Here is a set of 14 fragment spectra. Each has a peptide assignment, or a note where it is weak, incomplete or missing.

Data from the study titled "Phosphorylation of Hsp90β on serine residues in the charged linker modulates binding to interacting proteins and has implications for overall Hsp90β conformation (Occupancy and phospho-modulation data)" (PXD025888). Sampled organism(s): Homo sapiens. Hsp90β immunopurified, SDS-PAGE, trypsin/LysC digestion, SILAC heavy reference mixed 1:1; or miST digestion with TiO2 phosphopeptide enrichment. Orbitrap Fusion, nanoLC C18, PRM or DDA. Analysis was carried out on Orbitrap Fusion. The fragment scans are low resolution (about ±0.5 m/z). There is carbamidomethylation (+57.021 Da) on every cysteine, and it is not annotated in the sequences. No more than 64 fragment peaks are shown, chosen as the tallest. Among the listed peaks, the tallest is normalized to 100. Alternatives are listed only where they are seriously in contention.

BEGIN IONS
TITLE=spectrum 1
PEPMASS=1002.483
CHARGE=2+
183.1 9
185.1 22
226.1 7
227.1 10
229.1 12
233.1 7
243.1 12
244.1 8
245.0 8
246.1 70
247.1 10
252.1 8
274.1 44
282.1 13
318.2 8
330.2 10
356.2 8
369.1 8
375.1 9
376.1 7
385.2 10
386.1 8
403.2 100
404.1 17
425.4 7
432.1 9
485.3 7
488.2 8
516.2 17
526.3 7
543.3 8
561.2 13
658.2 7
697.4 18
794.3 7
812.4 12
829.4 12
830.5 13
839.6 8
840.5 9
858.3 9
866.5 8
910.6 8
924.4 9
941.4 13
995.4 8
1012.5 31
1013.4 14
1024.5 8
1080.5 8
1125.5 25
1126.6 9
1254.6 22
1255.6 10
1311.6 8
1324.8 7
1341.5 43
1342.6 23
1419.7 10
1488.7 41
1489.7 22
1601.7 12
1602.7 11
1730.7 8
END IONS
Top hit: CLELFSELAEDK(+8.01)ENYK(+8.01)
Assignment confidence: confident
Bonds covered: 13 of 15
Protein match: Heat shock protein HSP 90-beta (HSP90AB1, P08238)
Location: 412-427
Peak identities: 246.1 a_2 | 274.1 b_2 | 318.2 y_2 | 375.1 a_3 | 385.2 b_3-H2O | 403.2 b_3 | 404.1 b_3 isotope | 432.1 y_3 | 488.2 a_4 | 516.2 b_4 | 543.3 y_4-H2O | 561.2 y_4 | 697.4 y_5 | 794.3 y_6-H2O | 812.4 y_6 | 924.4 y_7-NH3 | 941.4 y_7 | 995.4 y_8-NH3 | 1012.5 y_8 | 1013.4 y_8 isotope | 1125.5 y_9 | 1126.6 y_9 isotope | 1254.6 y_10 | 1255.6 y_10 isotope | 1341.5 y_11 | 1342.6 y_11 isotope | 1488.7 y_12 | 1489.7 y_12 isotope | 1601.7 y_13 | 1602.7 y_13 isotope | 1730.7 y_14

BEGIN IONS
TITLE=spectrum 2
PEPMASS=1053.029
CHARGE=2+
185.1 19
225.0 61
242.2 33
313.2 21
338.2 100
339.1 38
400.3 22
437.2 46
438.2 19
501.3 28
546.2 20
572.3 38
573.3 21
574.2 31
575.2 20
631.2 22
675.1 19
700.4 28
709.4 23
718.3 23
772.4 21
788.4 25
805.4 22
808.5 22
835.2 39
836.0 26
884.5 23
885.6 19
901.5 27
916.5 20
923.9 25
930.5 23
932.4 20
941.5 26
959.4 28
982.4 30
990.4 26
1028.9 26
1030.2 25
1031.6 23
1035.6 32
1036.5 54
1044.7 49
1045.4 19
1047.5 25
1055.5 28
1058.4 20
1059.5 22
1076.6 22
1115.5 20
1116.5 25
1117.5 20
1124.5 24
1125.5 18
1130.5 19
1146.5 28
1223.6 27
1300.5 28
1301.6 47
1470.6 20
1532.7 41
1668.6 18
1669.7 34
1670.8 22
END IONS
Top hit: SHLVHGSSPGVMGTSVATSASK(+8.01)
Assignment confidence: confident
Bonds covered: 15 of 21
Protein match: Nuclear pore complex protein Nup214 (NUP214, P35658)
Location: 1038-1059
Peak identities: 225.0 b_2 | 242.2 y_2 | 313.2 y_3 | 338.2 b_3 | 400.3 y_4 | 437.2 b_4 | 501.3 y_5 | 546.2 a_5 | 572.3 y_6 | 574.2 b_5 | 631.2 b_6 | 700.4 b_7-H2O | 718.3 b_7 | 805.4 b_8 | 835.2 y_18++ | 884.5 b_9-H2O or y_19++ | 916.5 y_10 | 941.5 b_10-H2O | 959.4 b_10 | 1047.5 y_11 | 1058.4 b_11 | 1146.5 y_12 | 1300.5 y_14 | 1668.6 y_18

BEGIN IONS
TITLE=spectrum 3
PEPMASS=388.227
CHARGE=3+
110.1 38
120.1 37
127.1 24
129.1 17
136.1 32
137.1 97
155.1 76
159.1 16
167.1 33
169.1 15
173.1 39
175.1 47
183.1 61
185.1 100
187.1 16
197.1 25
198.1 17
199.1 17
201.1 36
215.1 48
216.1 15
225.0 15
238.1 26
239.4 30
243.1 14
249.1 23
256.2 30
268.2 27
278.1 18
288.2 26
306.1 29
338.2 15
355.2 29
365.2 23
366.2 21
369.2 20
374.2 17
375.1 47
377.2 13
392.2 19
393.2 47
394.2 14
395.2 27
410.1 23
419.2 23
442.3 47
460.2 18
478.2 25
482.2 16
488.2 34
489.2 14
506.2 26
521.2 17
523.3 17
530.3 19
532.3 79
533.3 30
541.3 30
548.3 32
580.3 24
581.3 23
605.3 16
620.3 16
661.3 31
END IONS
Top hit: QGHSIVVSSLK(+8.01)
Assignment confidence: confident
Bonds covered: 7 of 10
Protein match: TELO2-interacting protein 1 homolog (TTI1, O43156)
Location: 227-237
Peak identities: 110.1 Imm-H | 137.1 y_1-H2O | 155.1 y_1 | 268.2 y_2 | 306.1 b_3-NH3 | 355.2 y_3 | 377.2 y_7++ | 392.2 b_4-H2O | 410.1 b_4 | 442.3 y_4 | 523.3 b_5 | 541.3 y_5

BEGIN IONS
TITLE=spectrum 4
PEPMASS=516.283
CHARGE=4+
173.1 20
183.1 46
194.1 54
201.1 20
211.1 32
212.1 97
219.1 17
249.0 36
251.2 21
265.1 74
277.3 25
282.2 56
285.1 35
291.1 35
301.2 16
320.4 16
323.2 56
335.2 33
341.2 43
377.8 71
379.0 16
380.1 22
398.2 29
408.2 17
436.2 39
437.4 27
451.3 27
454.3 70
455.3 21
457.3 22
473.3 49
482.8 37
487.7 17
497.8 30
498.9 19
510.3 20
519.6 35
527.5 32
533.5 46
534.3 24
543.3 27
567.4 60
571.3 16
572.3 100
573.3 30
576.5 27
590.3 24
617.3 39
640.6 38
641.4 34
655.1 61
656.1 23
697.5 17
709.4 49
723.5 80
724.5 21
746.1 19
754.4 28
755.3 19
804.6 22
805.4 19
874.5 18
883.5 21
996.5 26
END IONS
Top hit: DR(+10.01)PGK(+8.01)PLFHLEHYIEGK(+8.01)
Assignment confidence: confident
Bonds covered: 12 of 16
Protein match: Eukaryotic elongation factor 2 kinase (EEF2K, O00418)
Location: 219-235
Peak identities: 212.1 y_2 | 282.2 b_2 | 335.2 b_6++ | 341.2 y_3 | 408.2 a_4 | 436.2 b_4 | 454.3 y_4 | 455.3 y_4 isotope | 482.8 b_12+++ | 497.8 y_12+++ | 543.3 y_13+++ | 567.4 y_9++ | 572.3 b_5 | 573.3 b_5 isotope | 590.3 b_10++ | 617.3 y_5 | 655.1 b_11++ | 697.5 y_11++ | 723.5 b_12++ | 746.1 y_12++ | 754.4 y_6 | 883.5 y_7 | 996.5 y_8

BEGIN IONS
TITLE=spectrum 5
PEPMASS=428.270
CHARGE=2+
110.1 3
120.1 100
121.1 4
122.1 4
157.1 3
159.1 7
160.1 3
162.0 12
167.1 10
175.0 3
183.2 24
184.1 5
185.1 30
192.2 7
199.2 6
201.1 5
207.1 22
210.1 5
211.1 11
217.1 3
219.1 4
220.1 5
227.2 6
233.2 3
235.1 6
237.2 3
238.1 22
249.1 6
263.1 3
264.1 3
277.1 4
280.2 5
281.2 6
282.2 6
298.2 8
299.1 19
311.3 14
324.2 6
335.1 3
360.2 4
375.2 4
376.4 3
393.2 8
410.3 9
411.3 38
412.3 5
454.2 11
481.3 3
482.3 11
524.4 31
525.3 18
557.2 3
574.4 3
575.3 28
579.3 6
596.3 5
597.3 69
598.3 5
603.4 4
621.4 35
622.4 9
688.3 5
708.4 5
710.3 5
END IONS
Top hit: FSPILIR(+10.01)
Assignment confidence: confident
Bonds covered: 6 of 6
Protein match: Vacuolar protein sorting-associated protein 18 homolog (VPS18, Q9P253)
Location: 598-604
Peak identities: 167.1 y_1-H2O | 185.1 y_1 | 207.1 a_2 | 217.1 b_2-H2O | 235.1 b_2 | 280.2 y_2-H2O | 281.2 y_2-NH3 | 298.2 y_2 | 311.3 y_5++ | 411.3 y_3 | 412.3 y_3 isotope | 524.4 y_4 | 621.4 y_5 | 622.4 y_5 isotope | 708.4 y_6

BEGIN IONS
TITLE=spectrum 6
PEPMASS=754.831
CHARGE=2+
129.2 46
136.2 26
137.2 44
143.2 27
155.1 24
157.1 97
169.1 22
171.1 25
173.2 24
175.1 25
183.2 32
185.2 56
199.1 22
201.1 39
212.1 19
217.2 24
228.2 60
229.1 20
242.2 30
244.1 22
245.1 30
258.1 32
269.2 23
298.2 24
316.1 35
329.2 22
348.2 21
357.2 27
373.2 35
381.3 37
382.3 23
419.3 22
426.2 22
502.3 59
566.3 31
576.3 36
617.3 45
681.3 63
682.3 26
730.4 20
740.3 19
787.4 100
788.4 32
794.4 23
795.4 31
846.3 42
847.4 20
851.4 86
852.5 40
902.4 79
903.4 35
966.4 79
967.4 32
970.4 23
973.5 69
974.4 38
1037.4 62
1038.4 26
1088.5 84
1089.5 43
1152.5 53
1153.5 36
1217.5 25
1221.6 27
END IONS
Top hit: VGAEDADGIDM(+15.99)AYR(+10.01)
Assignment confidence: confident
Bonds covered: 12 of 13
Protein match: Alanine--tRNA ligase, cytoplasmic (AARS1, P49588)
Location: 283-296
Peak identities: 129.2 a_2 | 136.2 Imm-Y | 157.1 b_2 | 185.2 y_1 | 228.2 b_3 | 329.2 a_4 | 348.2 y_2 | 357.2 b_4 | 419.3 y_3 | 426.2 y_7++ | 566.3 y_4 | 681.3 y_5 | 682.3 y_5 isotope | 794.4 y_6 | 851.4 y_7 | 852.5 y_7 isotope | 966.4 y_8 | 967.4 y_8 isotope | 1037.4 y_9 | 1038.4 y_9 isotope | 1152.5 y_10 | 1153.5 y_10 isotope

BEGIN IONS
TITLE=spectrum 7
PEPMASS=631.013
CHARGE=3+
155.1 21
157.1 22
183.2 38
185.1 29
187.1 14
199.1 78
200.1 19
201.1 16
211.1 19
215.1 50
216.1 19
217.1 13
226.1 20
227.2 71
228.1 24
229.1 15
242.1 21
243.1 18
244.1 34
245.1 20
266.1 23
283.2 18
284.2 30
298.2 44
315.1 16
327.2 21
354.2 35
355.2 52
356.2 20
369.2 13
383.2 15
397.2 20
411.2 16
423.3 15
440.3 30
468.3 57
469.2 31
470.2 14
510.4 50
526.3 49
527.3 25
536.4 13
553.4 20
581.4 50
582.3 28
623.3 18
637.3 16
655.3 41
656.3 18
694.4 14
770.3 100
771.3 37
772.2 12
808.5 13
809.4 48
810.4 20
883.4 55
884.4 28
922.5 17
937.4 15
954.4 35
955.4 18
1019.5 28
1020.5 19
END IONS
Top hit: ILAIGLINEALDEGDAQK(+8.01)
Assignment confidence: confident
Bonds covered: 15 of 17
Protein match: Ras GTPase-activating-like protein IQGAP1 (IQGAP1, P46940)
Location: 539-556
Peak identities: 155.1 y_1 | 199.1 a_2 | 227.2 b_2 | 266.1 y_2-NH3 | 283.2 y_2 | 298.2 b_3 | 354.2 y_3 | 383.2 a_4 | 411.2 b_4 | 440.3 a_5 | 468.3 b_5 | 526.3 y_5 | 553.4 a_6 | 581.4 b_6 | 655.3 y_6 | 656.3 y_6 isotope | 694.4 b_7 | 770.3 y_7 | 771.3 y_7 isotope | 808.5 b_8 | 883.4 y_8 | 884.4 y_8 isotope | 937.4 b_9 or y_9-NH3 | 954.4 y_9 | 955.4 y_9 isotope

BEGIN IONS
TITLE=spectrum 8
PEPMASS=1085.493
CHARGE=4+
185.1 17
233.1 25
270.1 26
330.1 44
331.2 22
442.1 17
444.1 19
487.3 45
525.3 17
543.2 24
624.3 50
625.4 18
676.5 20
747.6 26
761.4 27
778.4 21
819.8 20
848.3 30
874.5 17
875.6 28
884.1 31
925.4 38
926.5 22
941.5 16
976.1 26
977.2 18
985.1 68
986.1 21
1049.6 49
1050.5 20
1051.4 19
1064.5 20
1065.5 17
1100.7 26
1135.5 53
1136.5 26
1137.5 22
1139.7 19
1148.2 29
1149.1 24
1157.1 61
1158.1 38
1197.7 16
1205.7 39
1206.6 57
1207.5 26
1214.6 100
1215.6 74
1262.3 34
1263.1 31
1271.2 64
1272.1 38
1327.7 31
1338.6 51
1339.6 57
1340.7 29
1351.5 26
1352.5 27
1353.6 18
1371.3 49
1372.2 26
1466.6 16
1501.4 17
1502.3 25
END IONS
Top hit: SSISSVLK(+8.01)DPDSNPYSLLDNTESDQTADTDASESHHSTNR(+10.01)
Assignment confidence: confident
Bonds covered: 21 of 39
Protein match: RNA-binding protein FXR1 (FXR1, P51114)
Location: 463-502
Peak identities: 185.1 y_1 | 270.1 b_3-H2O | 444.1 b_5-H2O | 487.3 y_4 | 543.2 b_6-H2O | 624.3 y_5 | 625.4 y_5 isotope | 676.5 y_12++ | 761.4 y_6 | 819.8 y_15++ | 848.3 y_7 | 884.1 y_16++ | 925.4 b_9 | 926.5 b_9 isotope | 941.5 y_17++ | 985.1 y_18++ | 1049.6 y_19++ | 1064.5 y_9 | 1065.5 y_9 isotope | 1135.5 y_10 | 1136.5 y_10 isotope | 1148.2 y_21-H2O++ | 1157.1 y_21++ | 1206.6 b_12-H2O | 1207.5 b_12-H2O isotope | 1214.6 y_22++ | 1271.2 y_23++ | 1327.7 y_24++ | 1338.6 b_13 | 1351.5 y_12 | 1352.5 y_12 isotope | 1371.3 y_25++ | 1466.6 y_13 | 1501.4 y_27++

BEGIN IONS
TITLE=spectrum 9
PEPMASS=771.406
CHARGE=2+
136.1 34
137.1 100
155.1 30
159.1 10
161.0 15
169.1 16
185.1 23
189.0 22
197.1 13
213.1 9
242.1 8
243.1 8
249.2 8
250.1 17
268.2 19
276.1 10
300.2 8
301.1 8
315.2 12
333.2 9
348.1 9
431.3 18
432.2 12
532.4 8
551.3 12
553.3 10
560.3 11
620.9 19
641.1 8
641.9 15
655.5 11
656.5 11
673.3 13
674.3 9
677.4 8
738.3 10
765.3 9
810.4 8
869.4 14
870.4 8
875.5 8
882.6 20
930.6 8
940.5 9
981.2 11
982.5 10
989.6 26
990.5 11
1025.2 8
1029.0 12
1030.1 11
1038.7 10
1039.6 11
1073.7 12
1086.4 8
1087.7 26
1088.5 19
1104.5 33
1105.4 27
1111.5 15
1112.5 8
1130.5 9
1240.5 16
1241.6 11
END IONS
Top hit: GMLK(+8.01)DNAMLEYLK(+8.01)
Assignment confidence: confident
Bonds covered: 11 of 12
Protein match: Ezrin (EZR, P15311)
Location: 181-193
Peak identities: 136.1 Imm-Y | 137.1 y_1-H2O | 155.1 y_1 | 161.0 a_2 | 189.0 b_2 | 250.1 y_2-H2O | 268.2 y_2 | 431.3 y_3 | 553.3 b_5 | 560.3 y_4 | 620.9 y_10++ | 673.3 y_5 | 677.4 y_11++ | 738.3 b_7 | 869.4 b_8 | 870.4 b_8 isotope | 875.5 y_7 | 982.5 b_9 | 989.6 y_8 | 990.5 y_8 isotope | 1104.5 y_9 | 1105.4 y_9 isotope | 1111.5 b_10 | 1112.5 b_10 isotope | 1240.5 y_10 | 1241.6 y_10 isotope

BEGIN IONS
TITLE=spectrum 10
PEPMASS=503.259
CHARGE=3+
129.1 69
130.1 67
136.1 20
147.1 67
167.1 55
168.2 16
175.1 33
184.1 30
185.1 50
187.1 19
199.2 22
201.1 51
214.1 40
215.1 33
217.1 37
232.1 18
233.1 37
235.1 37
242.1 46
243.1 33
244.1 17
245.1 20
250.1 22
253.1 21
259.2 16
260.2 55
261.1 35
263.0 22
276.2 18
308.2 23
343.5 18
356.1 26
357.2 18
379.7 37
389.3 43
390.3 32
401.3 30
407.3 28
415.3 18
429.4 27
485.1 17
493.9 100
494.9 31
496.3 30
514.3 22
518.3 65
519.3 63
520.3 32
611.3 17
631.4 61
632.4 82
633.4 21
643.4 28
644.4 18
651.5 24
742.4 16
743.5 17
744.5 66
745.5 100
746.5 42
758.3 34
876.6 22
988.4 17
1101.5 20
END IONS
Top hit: FDKDHDVMLFLK
Assignment confidence: probable
Runners-up: QPT(+79.97)M(+15.99)PILKNEIK [unlikely]
More than one peptide fits the precursor and some of the fragments.
Bonds covered: 8 of 11
Peak identities for the first candidate: 129.1 y_1-H2O | 147.1 y_1 | 235.1 a_2 | 245.1 b_2-H2O | 260.2 y_2 | 263.0 b_2 | 379.7 b_6++ | 389.3 y_3-H2O | 407.3 y_3 | 429.4 b_7++ | 643.4 b_5 | 651.5 y_5 | 758.3 b_6 | 988.4 b_8 | 1101.5 b_9

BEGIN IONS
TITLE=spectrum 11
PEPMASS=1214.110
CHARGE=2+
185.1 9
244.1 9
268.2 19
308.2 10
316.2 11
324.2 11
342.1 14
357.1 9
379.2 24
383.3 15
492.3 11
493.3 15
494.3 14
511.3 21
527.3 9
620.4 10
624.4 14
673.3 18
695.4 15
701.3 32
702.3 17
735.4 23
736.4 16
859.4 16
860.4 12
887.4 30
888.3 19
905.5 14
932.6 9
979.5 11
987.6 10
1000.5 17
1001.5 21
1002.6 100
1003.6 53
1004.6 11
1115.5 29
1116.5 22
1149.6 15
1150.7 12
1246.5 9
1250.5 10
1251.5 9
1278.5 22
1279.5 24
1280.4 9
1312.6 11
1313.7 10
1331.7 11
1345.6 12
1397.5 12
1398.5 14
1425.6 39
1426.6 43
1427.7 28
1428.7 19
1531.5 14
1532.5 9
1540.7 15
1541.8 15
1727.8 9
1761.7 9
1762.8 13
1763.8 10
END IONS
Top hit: FSEAEHWLDYFPPLAIQDLK(+8.01)
Assignment confidence: confident
Bonds covered: 13 of 19
Protein match: Leucine--tRNA ligase, cytoplasmic (LARS1, Q9P2J5)
Location: 174-193
Peak identities: 268.2 y_2 | 383.3 y_3 | 493.3 y_4-H2O | 511.3 y_4 | 624.4 y_5 | 673.3 a_6 | 695.4 y_6 | 701.3 b_6 | 702.3 b_6 isotope | 859.4 a_7 | 887.4 b_7 | 888.3 b_7 isotope | 905.5 y_8 | 932.6 y_15++ | 1000.5 b_8 | 1002.6 y_9 | 1003.6 y_9 isotope | 1115.5 b_9 | 1116.5 b_9 isotope | 1149.6 y_10 | 1150.7 y_10 isotope | 1278.5 b_10 | 1312.6 y_11 | 1313.7 y_11 isotope | 1425.6 b_11 | 1426.6 b_11 isotope | 1540.7 y_13 | 1541.8 y_13 isotope

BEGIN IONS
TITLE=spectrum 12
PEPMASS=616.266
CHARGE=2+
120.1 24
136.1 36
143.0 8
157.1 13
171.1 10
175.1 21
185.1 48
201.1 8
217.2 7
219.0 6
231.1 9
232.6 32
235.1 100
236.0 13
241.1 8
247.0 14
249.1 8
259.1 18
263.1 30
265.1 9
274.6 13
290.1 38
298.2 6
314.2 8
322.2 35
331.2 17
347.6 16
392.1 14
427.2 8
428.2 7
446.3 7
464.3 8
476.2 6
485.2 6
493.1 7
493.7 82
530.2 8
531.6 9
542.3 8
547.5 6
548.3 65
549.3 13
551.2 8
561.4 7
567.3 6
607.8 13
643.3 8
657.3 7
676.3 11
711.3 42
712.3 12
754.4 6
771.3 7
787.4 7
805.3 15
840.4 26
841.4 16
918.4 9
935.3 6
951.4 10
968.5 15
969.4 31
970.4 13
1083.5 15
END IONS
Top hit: DFEEYPEHR(+10.01)
Assignment confidence: confident
Bonds covered: 6 of 8
Protein match: Exportin-1 (XPO1, O14980)
Location: 837-845
Peak identities: 120.1 Imm-F | 136.1 Imm-Y | 185.1 y_1 | 235.1 a_2 | 263.1 b_2 | 274.6 y_4++ | 322.2 y_2 | 392.1 b_3 | 476.2 y_7-H2O++ | 485.2 y_7++ | 530.2 y_4-H2O | 548.3 y_4 | 549.3 y_4 isotope | 711.3 y_5 | 712.3 y_5 isotope | 840.4 y_6 | 841.4 y_6 isotope | 951.4 y_7-H2O | 969.4 y_7 | 970.4 y_7 isotope

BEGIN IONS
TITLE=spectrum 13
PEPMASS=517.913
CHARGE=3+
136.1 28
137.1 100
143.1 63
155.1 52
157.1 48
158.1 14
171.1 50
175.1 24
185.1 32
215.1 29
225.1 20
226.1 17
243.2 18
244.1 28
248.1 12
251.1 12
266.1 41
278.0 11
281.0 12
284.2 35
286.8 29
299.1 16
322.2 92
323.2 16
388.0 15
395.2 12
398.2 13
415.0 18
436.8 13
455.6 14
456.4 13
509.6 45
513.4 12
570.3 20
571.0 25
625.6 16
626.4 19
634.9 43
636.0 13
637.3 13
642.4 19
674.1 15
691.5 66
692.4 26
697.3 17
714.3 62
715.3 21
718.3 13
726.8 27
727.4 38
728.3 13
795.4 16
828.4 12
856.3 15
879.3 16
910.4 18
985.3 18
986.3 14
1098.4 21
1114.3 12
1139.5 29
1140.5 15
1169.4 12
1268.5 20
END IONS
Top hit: VALENDDR(+10.01)SEEEK(+8.01)
Assignment confidence: confident
Bonds covered: 6 of 12
Protein match: Ataxin-2 (ATXN2, Q99700)
Location: 458-470
Peak identities: 137.1 y_1-H2O | 143.1 a_2 | 155.1 y_1 | 171.1 b_2 | 284.2 y_2 or b_3 | 395.2 b_4-H2O or y_3-H2O | 398.2 y_6++ | 455.6 y_7++ | 513.4 y_8++ | 570.3 y_9++ or b_10++ | 634.9 y_10++ or b_11++ | 642.4 b_6 | 691.5 y_11++ | 726.8 y_12++ | 795.4 y_6 | 910.4 y_7 | 1139.5 y_9 or b_10 | 1268.5 y_10 or b_11

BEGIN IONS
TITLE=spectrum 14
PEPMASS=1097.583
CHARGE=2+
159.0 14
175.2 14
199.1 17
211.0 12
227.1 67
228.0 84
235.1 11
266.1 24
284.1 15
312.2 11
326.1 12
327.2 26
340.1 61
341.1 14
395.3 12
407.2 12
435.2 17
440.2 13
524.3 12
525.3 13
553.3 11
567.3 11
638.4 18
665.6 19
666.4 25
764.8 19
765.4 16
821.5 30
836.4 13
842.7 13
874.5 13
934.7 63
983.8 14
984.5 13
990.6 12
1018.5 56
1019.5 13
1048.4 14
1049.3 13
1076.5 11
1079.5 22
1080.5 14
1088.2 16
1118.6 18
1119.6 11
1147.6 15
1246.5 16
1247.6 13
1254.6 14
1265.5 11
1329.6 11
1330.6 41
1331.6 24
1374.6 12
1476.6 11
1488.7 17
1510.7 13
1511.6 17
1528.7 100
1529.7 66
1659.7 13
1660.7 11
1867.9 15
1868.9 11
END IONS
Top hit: no reliable match